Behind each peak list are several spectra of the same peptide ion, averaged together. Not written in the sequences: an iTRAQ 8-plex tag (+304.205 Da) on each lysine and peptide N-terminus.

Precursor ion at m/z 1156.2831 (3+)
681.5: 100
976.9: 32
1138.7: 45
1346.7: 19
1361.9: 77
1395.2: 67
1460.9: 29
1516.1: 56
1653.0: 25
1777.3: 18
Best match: TILDAIEQVGGIYVVTADHGNAEDMVK [toss-up]
Marked peaks:
681.5: 100 "y3"
976.9: 32 "y15^2"
1138.7: 45 "none"
1346.7: 19 "none"
1361.9: 77 "none"
1395.2: 67 "none"
1460.9: 29 "none"
1516.1: 56 "none"
1653.0: 25 "none"
1777.3: 18 "b14"

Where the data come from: The sample was taken from Arabidopsis thaliana. The peptide ions were fragmented by CID. Fragment masses are of low resolution, good to about 0.5 m/z.